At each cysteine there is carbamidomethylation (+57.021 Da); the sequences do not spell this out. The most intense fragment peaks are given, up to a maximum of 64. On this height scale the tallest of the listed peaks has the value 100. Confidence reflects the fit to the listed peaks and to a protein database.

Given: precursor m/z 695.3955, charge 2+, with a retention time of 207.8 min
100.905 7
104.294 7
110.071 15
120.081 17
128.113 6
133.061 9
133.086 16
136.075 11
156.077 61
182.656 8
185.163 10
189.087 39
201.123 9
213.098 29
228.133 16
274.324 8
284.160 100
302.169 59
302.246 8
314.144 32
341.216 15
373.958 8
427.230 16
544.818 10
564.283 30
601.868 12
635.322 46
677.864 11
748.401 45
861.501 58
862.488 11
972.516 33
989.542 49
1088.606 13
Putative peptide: TSLVQLLAHLTGH
Conf.: secure, 99%
Close rivals: none found
Theoretical neutral mass: 1388.7776 Da
Mass error: -0.8 ppm
Share of listed intensity explained: 82%
Species: Homo sapiens
Order not fixed by the main ion series: T1-S2
Assignments:
110.071,imm H
156.077,y_1
189.087,b_2
201.123,internal-SL
213.098,y_2
228.133,internal-VQ
284.160,b_3-H2O
302.169,b_3
314.144,y_3
341.216,internal-LVQ
427.230,y_4
544.818,y_10++
564.283,y_5
635.322,y_6
748.401,y_7
861.501,y_8
972.516,y_9-NH3
989.542,y_9
1088.606,y_10

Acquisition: The sample analysed here came from Homo sapiens. Recorded for this sample: strain: K562; treatment: none (nuclear proteome); extract: nuclear extract, FASP digest; method: label-free, SAX fractionation; fraction: SAX pH 4. Precursor fragmentation: HCD.